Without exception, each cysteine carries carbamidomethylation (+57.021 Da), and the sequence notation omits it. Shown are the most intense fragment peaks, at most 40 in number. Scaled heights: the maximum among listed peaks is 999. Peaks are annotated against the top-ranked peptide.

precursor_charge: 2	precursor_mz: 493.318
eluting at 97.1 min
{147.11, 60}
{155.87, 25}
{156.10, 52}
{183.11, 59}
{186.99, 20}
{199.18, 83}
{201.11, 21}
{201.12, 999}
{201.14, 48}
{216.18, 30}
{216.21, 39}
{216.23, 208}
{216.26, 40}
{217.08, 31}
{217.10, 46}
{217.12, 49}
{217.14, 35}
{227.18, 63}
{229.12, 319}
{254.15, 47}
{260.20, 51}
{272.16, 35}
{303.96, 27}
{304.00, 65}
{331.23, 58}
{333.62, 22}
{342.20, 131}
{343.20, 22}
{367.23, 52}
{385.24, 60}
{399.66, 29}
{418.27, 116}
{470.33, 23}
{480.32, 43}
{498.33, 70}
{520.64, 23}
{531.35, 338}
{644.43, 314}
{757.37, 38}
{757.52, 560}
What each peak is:
y1	147.11
int(IL-CO)	199.18
a2	201.12
int(IL)	227.18
b2	229.12
int(LSA-H2O)	254.15
y2	260.20
int(LSA)	272.16
y3	331.23
b3	342.20
int(ILSA)	385.24
y4	418.27
y5	531.35
y6	644.43
y7	757.52
Proposed peptide: DILILSALK (prob. 0.99)
Mods: none; Formula: C46H84N10O13; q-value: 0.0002; Protein: Interferon-induced protein 44-like (IFI44L, E1BF69); Location: 417-425; Taxon: Bos taurus; Measured neutral mass: 984.621 Da

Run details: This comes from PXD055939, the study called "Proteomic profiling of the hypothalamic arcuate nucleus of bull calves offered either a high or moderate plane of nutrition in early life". Organism of origin: Bos taurus. Experimental condition: material: hypothalamic arcuate nucleus. Digestion protease: trypsin. Instrument: Q Exactive HF; fragmentation: HCD.